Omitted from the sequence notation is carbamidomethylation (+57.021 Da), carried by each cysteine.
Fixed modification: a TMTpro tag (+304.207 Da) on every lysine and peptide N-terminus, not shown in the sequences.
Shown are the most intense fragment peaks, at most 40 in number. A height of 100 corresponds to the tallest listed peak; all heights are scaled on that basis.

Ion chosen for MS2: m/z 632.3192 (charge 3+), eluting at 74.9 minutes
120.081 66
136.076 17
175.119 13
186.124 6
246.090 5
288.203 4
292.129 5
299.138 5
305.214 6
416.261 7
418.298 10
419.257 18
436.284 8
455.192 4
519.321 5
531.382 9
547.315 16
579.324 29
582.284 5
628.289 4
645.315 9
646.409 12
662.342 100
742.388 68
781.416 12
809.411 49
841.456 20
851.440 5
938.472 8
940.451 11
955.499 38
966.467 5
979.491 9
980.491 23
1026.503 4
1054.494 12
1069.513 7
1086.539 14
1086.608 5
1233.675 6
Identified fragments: {"y1": 175.12, "y2": 288.20, "y3": 416.26, "y4": 579.32, "y5": 742.39, "y6": 841.46, "y7": 955.50, "y8": 1086.54, "b1": 419.26, "b2": 547.32, "b3": 662.34, "b4": 809.41, "b5": 940.45, "b6": 1054.49, "y7-NH3": 938.47, "y8-NH3": 1069.51, "b3-NH3": 645.32, "a2": 519.32, "a4": 781.42, "a6": 1026.50, "int(MN)": 246.09, "int(YQ)": 292.13, "int(YYQ)": 455.19, "F immonium": 120.08, "Y immonium": 136.08, "whole tag": 305.21}
Ranking:
  NQDFMNVYYQIR - almost certain, 99%
Theoretical neutral mass: 1893.9368 Da
Matched intensity: 83%
Cleavages seen: 11 of 11
Species: Rattus norvegicus
Order taken from the database: none

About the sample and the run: The sample is from Rattus norvegicus. Conditions of this sample: material: hippocampus; time: aged (70 weeks old at start); tmt mix: ethanol gavage and water gavage rats; fraction: 17. Digested with trypsin. Measurements were performed with Q Exactive HF as the instrument.